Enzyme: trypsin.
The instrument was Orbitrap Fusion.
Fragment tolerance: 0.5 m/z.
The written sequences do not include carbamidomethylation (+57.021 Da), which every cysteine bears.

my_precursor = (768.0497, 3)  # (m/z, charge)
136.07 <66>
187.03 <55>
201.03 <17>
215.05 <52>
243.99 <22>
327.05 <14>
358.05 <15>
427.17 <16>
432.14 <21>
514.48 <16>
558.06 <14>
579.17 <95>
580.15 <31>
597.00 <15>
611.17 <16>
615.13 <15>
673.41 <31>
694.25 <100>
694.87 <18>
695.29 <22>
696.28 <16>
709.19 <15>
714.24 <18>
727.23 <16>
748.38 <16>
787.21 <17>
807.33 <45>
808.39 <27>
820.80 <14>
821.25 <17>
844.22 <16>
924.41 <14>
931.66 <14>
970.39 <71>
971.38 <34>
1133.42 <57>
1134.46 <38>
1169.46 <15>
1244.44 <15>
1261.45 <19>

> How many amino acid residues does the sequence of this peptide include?
It contains 20 residues.

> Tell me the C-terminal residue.
R, that is, arginine.

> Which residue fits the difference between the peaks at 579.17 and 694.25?
The spacing of 115.08 matches aspartate (D), whose residue mass is 115.03.

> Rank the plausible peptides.
TLIVGNAEDQQYYIDFASVR (99%)

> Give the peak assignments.
immonium Y: 136.07
a_2+: 187.03
b_2+: 215.05
b_4+: 427.17
y_4+: 432.14
y_5+: 579.17
y_5+ isotope: 580.15
y_6+: 694.25
b_13++: 748.38
y_7+: 807.33
y_7+ isotope: 808.39
y_8+: 970.39
y_9+: 1133.42
y_9+ isotope: 1134.46
b_11+: 1169.46
y_10+: 1261.45

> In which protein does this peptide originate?
KAP NTPase domain-containing protein (Tery_3770, Q10Y56), residues 24 to 43.